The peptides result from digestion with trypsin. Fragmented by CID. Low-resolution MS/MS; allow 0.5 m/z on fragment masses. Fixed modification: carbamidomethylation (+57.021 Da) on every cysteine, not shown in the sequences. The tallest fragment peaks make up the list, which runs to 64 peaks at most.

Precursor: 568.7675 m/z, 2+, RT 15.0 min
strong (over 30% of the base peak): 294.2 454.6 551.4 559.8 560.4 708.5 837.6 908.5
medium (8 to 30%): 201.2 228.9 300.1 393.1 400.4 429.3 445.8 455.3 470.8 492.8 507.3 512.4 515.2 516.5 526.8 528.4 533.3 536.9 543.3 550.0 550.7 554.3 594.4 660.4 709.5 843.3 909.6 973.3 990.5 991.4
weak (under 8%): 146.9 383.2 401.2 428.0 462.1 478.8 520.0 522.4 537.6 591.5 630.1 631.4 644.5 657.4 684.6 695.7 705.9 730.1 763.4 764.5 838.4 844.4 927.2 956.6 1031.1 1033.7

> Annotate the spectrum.
908.5: y8; 708.5: y6; 559.8: p-H2O++; 837.6: y7; 294.2: y2; 454.6: y8++; 543.3: b5; 445.8: y8-H2O++; 507.3: y4; 909.6: y8 13C; 594.4: y5; 709.5: y6 13C; 429.3: b4; 201.2: a2; 300.1: b3; 990.5: b9; 843.3: b8; 844.4: b8 13C; 838.4: y7 13C

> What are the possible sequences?
DLAENSNVM[Oxidation]K - almost certain, 99%

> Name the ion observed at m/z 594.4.
m/z 594.4 is y5: the last 5 residues (SNVMK), charge 1+.

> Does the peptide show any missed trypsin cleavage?
No missed sites.